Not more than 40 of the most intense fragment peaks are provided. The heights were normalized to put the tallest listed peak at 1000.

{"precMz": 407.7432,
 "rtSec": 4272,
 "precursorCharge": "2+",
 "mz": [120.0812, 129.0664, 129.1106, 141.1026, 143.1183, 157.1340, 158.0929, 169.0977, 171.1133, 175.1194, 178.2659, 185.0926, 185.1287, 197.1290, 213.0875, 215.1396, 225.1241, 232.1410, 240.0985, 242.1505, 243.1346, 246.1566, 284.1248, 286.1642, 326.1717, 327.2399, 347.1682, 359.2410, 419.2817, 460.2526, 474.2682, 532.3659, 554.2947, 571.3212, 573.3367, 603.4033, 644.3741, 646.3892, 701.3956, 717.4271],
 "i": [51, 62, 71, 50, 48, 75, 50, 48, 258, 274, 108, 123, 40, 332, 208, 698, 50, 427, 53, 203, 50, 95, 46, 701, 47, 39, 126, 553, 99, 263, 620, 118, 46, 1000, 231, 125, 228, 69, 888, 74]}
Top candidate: IGALLDGR
ID confidence: secure, 99%
Other contenders: none found
Modifications: none
Bond coverage: 7 of 7
Organism: Rhizobium etli
Observed mass: 813.472 Da
Peak annotations: a2+ 143.12; y1-NH3+ 158.09; b2+ 171.11; y1+ 175.12; y2+ 232.14; b3+ 242.15; y3+ 347.17; y4+ 460.25; y5+ 573.34; y6+ 644.37; y7+ 701.40

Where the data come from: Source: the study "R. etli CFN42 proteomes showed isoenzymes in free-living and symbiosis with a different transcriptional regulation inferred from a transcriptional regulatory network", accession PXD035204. The analysed material came from Rhizobium etli CFN 42. Recorded for this sample: strain: CFN42; material: free-living cells; setting: free-living culture; time: 6 h growth; medium: minimal medium with ammonium chloride and succinate. The digesting enzyme was trypsin. For these measurements the instrument was LTQ and fragmentation was done by HCD.